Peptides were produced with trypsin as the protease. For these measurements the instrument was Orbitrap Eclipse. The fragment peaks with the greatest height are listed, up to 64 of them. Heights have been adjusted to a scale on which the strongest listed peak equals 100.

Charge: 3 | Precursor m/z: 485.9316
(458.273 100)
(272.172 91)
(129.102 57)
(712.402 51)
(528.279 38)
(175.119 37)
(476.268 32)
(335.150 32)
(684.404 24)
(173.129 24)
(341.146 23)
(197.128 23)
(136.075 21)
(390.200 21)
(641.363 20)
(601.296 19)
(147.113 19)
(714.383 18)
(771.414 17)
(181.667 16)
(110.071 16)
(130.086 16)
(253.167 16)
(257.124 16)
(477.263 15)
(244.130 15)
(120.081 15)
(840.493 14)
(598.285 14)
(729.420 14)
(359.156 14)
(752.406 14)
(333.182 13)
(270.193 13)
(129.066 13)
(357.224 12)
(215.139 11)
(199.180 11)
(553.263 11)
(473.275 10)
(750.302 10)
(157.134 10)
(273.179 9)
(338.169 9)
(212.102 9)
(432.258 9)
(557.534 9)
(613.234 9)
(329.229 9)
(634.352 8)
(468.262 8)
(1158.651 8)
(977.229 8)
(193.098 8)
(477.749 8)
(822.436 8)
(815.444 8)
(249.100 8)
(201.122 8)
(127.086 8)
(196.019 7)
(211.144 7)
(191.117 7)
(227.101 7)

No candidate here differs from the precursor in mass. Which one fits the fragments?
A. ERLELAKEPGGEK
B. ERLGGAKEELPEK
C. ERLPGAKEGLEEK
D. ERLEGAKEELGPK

ERLELAKEPGGEK, labeled A.

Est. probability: 0.99
Peak annotations: 129.102 = y1-H2O, 712.402 = b6, 528.279 = b4, 476.268 = b8-H2O^2+, 684.404 = a6, 341.146 = internal EPGG, 390.200 = y4, 641.363 = b5, 147.113 = y1, 130.086 = y1-NH3, 244.130 = y5^2+, 840.493 = b7, 598.285 = y6-H2O, 333.182 = y3, 212.102 = internal PGG, 191.117 = b3-H2O^2+